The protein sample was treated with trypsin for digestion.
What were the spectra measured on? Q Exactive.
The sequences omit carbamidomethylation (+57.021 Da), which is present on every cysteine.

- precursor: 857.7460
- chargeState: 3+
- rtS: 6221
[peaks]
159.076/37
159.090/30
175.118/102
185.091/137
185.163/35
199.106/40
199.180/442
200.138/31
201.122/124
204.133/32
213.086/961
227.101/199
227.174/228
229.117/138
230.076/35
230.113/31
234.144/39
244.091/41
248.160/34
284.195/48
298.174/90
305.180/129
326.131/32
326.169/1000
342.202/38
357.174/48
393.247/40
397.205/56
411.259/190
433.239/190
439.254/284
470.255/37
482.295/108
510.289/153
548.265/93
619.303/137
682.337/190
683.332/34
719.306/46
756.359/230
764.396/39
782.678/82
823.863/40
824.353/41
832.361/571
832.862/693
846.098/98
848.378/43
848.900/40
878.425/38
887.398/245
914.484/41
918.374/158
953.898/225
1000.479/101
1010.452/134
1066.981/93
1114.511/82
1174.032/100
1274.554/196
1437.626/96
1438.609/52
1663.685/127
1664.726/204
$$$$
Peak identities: 199.180 (a2) | 227.174 (b2) | 230.113 (int AGT) | 244.091 (int AGD) | 248.160 (y2) | 305.180 (y3) | 326.169 (int IPD) | 342.202 (int DLL) | 357.174 (int LAGD) | 411.259 (a4) | 433.239 (y5) | 439.254 (b4) | 510.289 (int PDLLA) | 548.265 (y6) | 619.303 (y7) | 719.306 (y13++) | 756.359 (y8) | 832.361 (y15++) | 832.862 (y15++ isotope) | 887.398 (y9) | 918.374 (y17++) | 953.898 (y18++) | 1000.479 (y10) | 1010.452 (y19++) | 1066.981 (y20++) | 1114.511 (y11) | 1274.554 (y12) | 1437.626 (y13) | 1663.685 (y15)
Possible sequences:
* IIPDLLAGDPEYCNIMHADGAGTK	almost certain, 99%
Formula: C111H175N29O37S2 | Precursor error: +0.6 ppm | Bonds covered: 17 of 23 | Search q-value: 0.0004 | Order not fixed by the main ion series: P3-D4, G8-D9, P10-E11, G20-A21, T23-K24